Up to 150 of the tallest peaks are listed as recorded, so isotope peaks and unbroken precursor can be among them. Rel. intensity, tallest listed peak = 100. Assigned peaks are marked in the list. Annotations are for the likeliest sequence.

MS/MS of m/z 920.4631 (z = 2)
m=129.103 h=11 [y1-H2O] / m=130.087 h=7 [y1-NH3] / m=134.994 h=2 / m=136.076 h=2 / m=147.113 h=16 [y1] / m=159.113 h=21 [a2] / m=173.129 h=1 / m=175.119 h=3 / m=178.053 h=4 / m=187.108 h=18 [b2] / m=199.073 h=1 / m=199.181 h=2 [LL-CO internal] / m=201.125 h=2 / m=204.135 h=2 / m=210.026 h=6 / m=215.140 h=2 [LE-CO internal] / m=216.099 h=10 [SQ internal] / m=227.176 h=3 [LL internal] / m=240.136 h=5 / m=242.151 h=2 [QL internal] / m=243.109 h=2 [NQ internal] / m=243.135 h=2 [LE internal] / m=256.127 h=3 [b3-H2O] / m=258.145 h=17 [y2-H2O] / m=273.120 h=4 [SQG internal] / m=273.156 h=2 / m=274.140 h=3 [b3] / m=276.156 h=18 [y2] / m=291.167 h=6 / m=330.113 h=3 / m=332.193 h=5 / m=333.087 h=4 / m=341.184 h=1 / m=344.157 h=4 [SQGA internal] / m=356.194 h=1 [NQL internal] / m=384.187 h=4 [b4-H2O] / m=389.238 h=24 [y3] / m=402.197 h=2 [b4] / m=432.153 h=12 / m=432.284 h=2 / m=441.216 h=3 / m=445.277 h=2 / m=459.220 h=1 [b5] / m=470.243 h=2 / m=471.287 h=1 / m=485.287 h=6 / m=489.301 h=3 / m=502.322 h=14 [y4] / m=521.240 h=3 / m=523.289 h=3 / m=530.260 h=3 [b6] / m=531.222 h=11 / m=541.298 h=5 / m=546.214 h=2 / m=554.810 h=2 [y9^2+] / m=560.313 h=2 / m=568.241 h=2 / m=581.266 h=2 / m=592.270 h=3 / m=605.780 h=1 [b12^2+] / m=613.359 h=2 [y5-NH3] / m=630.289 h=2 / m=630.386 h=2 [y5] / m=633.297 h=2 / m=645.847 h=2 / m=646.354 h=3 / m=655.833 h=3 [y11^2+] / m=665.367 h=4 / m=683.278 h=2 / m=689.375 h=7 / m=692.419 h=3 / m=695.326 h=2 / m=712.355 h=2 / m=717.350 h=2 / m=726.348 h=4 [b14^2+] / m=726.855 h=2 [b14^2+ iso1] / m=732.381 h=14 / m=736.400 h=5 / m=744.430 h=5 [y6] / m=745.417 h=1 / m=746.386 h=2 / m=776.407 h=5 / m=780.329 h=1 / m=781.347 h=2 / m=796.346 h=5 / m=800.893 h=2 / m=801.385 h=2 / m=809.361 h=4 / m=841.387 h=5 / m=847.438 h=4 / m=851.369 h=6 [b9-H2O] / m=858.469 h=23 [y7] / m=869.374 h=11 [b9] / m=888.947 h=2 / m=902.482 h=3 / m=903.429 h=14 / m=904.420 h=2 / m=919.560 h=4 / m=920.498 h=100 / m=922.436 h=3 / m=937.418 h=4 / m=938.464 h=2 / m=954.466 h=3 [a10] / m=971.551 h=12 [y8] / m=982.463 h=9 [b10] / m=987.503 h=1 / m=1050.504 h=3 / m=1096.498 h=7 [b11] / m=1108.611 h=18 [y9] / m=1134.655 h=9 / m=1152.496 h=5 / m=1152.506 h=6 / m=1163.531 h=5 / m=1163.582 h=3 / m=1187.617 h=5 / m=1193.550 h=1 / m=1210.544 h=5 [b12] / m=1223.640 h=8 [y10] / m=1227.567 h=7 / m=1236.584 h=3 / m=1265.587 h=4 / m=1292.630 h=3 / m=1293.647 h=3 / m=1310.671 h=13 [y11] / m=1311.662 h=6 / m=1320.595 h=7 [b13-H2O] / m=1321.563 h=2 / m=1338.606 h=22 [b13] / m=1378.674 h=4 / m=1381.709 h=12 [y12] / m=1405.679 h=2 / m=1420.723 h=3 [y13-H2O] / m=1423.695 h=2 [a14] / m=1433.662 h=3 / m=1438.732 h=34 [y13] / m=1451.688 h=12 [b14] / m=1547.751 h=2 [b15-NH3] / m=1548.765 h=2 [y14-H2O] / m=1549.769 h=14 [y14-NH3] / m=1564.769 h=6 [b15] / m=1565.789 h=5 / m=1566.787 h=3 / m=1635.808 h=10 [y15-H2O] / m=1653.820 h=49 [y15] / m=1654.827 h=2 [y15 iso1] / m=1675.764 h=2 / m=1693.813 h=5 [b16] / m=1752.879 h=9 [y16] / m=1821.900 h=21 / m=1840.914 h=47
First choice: SVSQGASDHINNQLLEK - confident, 99%
Modifications: none; Calculated monoisotopic mass: 1838.9123 Da; Share of listed intensity explained: 52%; Backbone bonds with an ion: 16 of 16; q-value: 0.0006; From protein: Serine/threonine-protein kinase RIO1 (RIO1, Q12196); Protein positions: 11-27; Termini: one end was not made by the enzyme

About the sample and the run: Species listed for the study: Chlamydomonas reinhardtii and Saccharomyces cerevisiae. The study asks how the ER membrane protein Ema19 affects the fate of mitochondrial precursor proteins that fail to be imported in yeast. Recorded for this sample: material: cell lysate; medium: full medium with 2% glucose; extract: GFP-Trap co-immunoprecipitation, on-bead tryptic digest. Digestion of the proteins employed trypsin. MS/MS acquired on Q Exactive HF. Multiply charged fragments may be listed at their singly charged m/z, since the data were charge-deconvoluted.